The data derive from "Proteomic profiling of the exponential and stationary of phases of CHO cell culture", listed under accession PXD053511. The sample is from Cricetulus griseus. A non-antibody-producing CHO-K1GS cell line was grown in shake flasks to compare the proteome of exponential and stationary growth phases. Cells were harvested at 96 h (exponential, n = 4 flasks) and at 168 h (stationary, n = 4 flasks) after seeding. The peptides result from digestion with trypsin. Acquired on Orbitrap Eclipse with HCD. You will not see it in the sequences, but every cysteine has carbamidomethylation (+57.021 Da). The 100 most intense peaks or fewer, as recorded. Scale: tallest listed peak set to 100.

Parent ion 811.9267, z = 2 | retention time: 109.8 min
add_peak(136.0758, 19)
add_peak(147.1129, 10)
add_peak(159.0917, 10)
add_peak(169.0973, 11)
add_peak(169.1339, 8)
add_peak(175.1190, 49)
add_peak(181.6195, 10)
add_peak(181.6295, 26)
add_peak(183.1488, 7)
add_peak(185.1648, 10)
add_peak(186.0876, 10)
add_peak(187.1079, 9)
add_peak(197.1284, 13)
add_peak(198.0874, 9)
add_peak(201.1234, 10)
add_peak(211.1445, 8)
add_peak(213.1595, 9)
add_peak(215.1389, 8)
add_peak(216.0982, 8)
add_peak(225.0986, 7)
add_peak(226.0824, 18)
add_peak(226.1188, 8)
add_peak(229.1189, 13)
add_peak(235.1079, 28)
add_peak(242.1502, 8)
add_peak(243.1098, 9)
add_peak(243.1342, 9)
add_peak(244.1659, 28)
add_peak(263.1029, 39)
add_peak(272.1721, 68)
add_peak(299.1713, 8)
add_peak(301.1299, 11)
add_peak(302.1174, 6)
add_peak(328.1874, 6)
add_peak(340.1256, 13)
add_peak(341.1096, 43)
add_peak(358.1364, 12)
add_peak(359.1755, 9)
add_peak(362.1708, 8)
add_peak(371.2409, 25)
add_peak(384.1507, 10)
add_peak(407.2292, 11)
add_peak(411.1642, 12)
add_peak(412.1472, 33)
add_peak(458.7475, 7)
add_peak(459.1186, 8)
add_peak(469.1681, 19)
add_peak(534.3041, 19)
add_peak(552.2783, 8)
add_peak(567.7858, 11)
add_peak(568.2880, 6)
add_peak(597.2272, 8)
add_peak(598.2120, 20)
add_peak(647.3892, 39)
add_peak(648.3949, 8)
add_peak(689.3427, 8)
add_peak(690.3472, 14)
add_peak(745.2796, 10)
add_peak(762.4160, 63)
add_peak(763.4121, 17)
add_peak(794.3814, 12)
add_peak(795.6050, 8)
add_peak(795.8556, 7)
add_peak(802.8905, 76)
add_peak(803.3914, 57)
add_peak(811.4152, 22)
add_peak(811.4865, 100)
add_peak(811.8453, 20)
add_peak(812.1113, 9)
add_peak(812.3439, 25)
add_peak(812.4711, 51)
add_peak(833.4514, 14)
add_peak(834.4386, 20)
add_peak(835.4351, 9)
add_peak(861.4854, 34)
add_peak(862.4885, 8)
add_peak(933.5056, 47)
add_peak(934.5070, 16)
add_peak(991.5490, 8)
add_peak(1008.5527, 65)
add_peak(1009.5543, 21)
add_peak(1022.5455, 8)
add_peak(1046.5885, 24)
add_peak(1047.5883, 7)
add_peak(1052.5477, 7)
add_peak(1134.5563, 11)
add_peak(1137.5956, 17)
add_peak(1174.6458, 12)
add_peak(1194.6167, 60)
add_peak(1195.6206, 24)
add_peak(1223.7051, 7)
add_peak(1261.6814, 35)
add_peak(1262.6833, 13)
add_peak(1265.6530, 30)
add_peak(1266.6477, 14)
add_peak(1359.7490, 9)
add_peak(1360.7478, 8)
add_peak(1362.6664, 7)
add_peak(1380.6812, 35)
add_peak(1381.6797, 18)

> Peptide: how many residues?
Residues: 14.

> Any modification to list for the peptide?
Yes (deamidation on N1).

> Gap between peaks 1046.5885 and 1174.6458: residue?
Between the peaks lies a gap of 128.0573, matching glutamine (Q), for which the residue mass is 128.0586.

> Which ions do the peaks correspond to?
- y(1) +K, 147.1129
- y(2) +P, 244.1659
- y(3) +Y, 407.2292
- y(7), 834.4386
- y(8) +V, 933.5056
- y(9) +I, 1046.5885
- y(10) +Q, 1174.6458
- y(11) +S, 1261.6814
- b(2) +N[+0.9840]F, 263.1029
- b(3) +V, 362.1708
- b(6) +SQI, 690.3472
- y(8)-NH3^2+, 458.7475
- b(12)-NH3, 1362.6664
- a(2), 235.1079
- imm(Y), 136.0758
- y(7) isotope, 835.4351
- y(8) isotope, 934.5070
- y(9) isotope, 1047.5883
- y(11) isotope, 1262.6833

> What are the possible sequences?
N[+0.9840]FVSQIVAENLYPK
Conf.: highly likely, 95%

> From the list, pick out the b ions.
b2, b3 and b6.

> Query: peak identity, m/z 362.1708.
At m/z 362.1708 the ion is b(3), which denotes the first 3 residues (NFV), charge 1+.

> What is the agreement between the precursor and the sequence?
Error +2.3 ppm vs. calculated m/z 811.9249.

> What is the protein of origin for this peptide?
Torsin (Tor1b, A0A8C2N1C1), residues 113 to 126.